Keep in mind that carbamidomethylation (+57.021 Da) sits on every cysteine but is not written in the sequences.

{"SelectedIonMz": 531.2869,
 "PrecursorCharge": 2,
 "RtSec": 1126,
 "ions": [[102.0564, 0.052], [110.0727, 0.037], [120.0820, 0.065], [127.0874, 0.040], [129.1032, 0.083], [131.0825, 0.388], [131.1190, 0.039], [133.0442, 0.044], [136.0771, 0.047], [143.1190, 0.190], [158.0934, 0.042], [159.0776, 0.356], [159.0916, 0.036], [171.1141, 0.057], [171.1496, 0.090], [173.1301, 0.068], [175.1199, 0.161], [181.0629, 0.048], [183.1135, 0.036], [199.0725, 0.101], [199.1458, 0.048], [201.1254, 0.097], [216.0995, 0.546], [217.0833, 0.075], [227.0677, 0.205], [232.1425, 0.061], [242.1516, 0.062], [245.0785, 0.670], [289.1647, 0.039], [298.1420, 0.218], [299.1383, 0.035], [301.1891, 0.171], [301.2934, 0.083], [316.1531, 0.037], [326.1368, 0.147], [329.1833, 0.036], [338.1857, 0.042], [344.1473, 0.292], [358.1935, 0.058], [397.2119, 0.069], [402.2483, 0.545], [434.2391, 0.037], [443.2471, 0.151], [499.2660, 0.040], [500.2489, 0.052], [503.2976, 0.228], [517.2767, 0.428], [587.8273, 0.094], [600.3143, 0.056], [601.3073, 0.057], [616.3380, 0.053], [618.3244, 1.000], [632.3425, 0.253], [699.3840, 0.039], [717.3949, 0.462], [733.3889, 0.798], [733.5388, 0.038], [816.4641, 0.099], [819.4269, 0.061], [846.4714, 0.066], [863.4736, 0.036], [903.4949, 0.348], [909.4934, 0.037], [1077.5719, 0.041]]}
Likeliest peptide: SAGLTETLNR
Conf.: 0.99
Mods: none
Formula: C43H76N14O17
Theoretical neutral mass: 1060.5513 Da
Precursor mass error: +7.5 ppm
Bonds covered: 8 of 9
Taxon: Homo sapiens
Peak assignments:
102.0564 → imm(E)
131.0825 → a2
143.1190 → internal-GL-CO
158.0934 → y1-NH3
159.0776 → b2
171.1141 → internal-GL
175.1199 → y1
216.0995 → b3
242.1516 → internal-AGL
289.1647 → y2
301.1891 → a4
329.1833 → b4
358.1935 → y6-H2O(2+)
402.2483 → y3
443.2471 → y8-H2O(2+)
503.2976 → y4
632.3425 → y5
733.3889 → y6
846.4714 → y7
903.4949 → y8

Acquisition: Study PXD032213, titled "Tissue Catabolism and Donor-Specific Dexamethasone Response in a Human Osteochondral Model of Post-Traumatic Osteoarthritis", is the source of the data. Organism(s): Homo sapiens. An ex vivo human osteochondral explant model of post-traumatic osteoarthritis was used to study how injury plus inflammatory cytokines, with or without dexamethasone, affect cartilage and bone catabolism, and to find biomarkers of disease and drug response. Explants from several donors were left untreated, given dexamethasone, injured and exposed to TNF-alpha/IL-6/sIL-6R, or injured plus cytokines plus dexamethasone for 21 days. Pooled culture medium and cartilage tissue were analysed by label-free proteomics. Sample details: material: explant culture medium; clinical group: normal (Collins grade 0-1); treatment: mechanical injury + TNF-alpha/IL-6/sIL-6R; dose: 60% strain impact; 25 ng/mL TNF-alpha + 50 ng/mL IL-6 + 250 ng/mL sIL-6R; time: pooled medium days 3-21; medium: low-glucose phenol red-free DMEM. Proteins were digested with trypsin. The mass spectrometer used was Q Exactive HF-X, with HCD as the fragmentation method.